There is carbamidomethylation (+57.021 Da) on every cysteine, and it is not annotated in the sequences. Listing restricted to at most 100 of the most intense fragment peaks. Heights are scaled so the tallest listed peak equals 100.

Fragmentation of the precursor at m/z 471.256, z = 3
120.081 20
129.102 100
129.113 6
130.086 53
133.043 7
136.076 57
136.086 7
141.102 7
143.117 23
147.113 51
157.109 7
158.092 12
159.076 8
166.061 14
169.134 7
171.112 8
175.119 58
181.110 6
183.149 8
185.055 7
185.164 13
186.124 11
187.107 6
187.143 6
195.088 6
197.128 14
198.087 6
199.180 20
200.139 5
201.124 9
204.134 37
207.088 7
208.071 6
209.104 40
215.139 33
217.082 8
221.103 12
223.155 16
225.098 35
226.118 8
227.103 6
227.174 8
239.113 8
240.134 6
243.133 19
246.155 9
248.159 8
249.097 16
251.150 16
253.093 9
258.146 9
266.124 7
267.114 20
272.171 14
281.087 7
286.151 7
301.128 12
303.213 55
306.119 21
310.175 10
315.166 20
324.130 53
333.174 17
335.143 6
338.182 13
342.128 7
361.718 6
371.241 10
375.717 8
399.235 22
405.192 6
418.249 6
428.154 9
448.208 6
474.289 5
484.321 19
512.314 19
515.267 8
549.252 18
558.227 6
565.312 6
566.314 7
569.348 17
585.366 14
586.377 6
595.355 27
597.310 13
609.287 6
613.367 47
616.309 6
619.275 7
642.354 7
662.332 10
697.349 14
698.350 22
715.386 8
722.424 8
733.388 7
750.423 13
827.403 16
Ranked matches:
1. RELITHLTDEGK (confidence 0.99)
Mods: none
Molecular formula: C60H102N18O21
Theoretical neutral mass: 1410.7467 Da
Explained intensity: 33%
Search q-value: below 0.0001
Order taken from the database: R1-E2
Peak identities: y1-18 = 129.102, a1 = 129.113, y1-17 = 130.086, y1 = 147.113, y2-18 = 186.124, y2-17 = 187.107, y2 = 204.134, y5-18^2 = 266.124, b2 = 286.151, y3-18 = 315.166, y3 = 333.174, a3 = 371.241, b6^2 = 375.717, b3 = 399.235, y4 = 448.208, a4 = 484.321, b4 = 512.314, y5 = 549.252, b5-18 = 595.355, b5 = 613.367, y6 = 662.332, b6 = 750.423

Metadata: The study covers Candida albicans and Proteus mirabilis HI4320. Sample conditions: strain: HI4320; medium: KBM cell culture medium; treatment: none (unconditioned medium); time: 5 h. The digest was prepared with trypsin. The mass spectrometer used for acquisition was Q Exactive HF.